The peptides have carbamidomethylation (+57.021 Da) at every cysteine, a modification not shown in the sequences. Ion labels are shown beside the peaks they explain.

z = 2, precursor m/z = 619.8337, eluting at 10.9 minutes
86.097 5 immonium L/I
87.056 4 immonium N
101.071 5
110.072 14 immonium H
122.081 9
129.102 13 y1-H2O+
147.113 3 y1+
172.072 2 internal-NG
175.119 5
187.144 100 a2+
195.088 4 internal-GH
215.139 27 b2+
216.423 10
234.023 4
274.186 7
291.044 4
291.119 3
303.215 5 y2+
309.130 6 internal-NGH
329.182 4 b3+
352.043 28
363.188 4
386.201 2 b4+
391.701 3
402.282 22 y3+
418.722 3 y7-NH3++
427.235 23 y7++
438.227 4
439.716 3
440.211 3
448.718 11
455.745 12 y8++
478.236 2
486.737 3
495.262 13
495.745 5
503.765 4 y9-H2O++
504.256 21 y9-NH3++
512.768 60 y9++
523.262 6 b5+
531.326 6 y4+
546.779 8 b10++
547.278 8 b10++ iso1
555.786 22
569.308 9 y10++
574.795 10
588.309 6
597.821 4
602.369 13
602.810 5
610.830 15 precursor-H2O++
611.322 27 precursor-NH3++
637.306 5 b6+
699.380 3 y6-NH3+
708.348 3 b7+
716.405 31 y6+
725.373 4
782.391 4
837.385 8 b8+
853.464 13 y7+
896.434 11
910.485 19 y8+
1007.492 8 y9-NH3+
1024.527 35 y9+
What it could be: {"TINGHNAEVRK": "99%"}
PTMs: none | Precursor error: +0.1 ppm | Explained intensity: 72% | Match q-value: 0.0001 | Protein match: Heterogeneous nuclear ribonucleoproteins A2/B1 (HNRNPA2B1, P22626) | Location: 176-186 | Protein's organism: Homo sapiens

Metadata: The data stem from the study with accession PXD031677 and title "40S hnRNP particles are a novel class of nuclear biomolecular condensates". Species: Homo sapiens. The proteins had been digested by trypsin.